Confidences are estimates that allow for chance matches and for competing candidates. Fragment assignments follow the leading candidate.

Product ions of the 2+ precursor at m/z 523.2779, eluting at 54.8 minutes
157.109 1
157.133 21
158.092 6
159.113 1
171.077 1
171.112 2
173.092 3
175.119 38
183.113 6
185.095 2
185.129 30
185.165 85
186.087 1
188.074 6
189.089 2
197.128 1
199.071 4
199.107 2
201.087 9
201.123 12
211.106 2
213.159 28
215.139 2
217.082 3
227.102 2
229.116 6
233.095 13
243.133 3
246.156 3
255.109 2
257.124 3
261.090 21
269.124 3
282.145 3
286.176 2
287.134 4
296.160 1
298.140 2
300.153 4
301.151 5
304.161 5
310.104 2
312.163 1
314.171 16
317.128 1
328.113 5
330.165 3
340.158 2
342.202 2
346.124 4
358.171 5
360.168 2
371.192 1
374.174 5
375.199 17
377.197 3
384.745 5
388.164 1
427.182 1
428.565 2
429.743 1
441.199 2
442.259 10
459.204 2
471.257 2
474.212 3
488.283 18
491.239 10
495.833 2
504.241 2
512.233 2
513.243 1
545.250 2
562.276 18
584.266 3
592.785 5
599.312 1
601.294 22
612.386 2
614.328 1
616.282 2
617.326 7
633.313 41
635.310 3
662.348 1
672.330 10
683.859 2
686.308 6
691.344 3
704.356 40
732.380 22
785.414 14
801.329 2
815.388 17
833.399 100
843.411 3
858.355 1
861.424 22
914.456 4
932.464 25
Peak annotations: 175.119: y1 +R, 246.156: y2 +A, 377.197: y3 +M, 491.239: y4 +N, 562.276: y5 +A, 633.313: y6 +A, 732.380: y7 +V, 861.424: y8 +E, 932.464: y9 +A, 185.129: b2 +LA, 314.171: b3 +E, 157.109: y1-H2O, 158.092: y1-NH3, 360.168: y3-NH3, 474.212: y4-NH3, 545.250: y5-NH3, 616.282: y6-NH3, 843.411: y8-H2O, 914.456: y9-H2O, 296.160: b3-H2O, 157.133: a2, 286.176: a3, 257.124: internal-AAN, 282.145: internal-AEV-H2O, 300.153: internal-AEV, 317.128: internal-ANM, 371.192: internal-AEVA, 388.164: internal-AANM
Proposed sequence: LAEVAANMAR (confidence 99%)
Modifications: none; Elemental formula: C43H76N14O14S; Monoisotopic mass: 1044.5386 Da; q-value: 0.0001; From protein: tRNA(Ile)-lysidine synthase (tilS, Q5LNU7); Residues: 219-228; Protein's organism: Ruegeria pomeroyi
Likely also present: MELAPEAER [z=2] - 261.090: b2, 304.161: y2, 374.174: b3, 375.199: y3, 504.241: y4, 601.294: y5, 672.330: y6, 785.414: y7

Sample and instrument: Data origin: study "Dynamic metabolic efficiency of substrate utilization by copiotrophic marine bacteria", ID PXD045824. Species in the dataset: Alteromonas macleodii and Ruegeria pomeroyi DSS-3. The sample: strain: DSS-3; material: cells; medium: acetate. Protease for the digest: trypsin. The instrument used was Orbitrap Fusion.